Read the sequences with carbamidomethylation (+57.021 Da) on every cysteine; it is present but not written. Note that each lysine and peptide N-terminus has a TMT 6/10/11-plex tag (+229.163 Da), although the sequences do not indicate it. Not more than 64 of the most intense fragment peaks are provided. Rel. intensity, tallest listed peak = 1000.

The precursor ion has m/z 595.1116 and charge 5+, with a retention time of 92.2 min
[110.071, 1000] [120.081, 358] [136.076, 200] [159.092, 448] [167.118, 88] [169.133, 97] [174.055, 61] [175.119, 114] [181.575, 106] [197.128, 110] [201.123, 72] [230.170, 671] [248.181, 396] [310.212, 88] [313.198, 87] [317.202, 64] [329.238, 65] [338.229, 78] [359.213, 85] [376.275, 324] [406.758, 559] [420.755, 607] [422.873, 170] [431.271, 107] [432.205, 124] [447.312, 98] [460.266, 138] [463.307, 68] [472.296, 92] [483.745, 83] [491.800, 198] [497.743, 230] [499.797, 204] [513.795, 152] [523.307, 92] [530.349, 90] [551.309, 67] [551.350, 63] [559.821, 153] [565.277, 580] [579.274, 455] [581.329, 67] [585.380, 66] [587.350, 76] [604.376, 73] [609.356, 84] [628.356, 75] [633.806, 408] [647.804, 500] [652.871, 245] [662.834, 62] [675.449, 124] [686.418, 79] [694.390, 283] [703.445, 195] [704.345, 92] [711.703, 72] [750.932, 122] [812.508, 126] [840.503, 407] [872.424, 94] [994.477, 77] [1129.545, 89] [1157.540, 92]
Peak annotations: 110.071 [H immonium] | 230.170 [tag ion] | 647.804 [b8²⁺] | 579.274 [b7²⁺] | 376.275 [y1] | 652.871 [y9²⁺] | 497.743 [b6²⁺] | 136.076 [Y immonium] | 559.821 [y7²⁺] | 432.205 [b8³⁺] | 431.271 [y5²⁺] | 1157.540 [b7] | 704.345 [b9²⁺] | 1129.545 [a7] | 609.356 [y8²⁺] | 994.477 [b6] | 551.309 [y7-NH3²⁺]
Proposed sequence: YERDSNYHLLM[Oxidation]SVQESLERK
ID confidence: 90%
Mass error: -2.0 ppm | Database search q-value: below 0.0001 | Source protein: Glutamate dehydrogenase 1, mitochondrial (Glud1, P26443) | Stretches of unproven order: Y1-N6, L10-M11, Q14-E15, S16-R19

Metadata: Sample species: Mus musculus. Sample conditions: strain: C57BL/6J background; material: hippocampus; time: postnatal day 20; extract: total proteome (phospho-enrichment flow-through), high-pH reversed-phase fraction; tmt mix: 5 control and 5 Ndr1/2 double knockout hippocampi; fraction: high-pH fraction 4. Digestion: trypsin. The instrument in this experiment was Orbitrap Eclipse; ions were fragmented by HCD.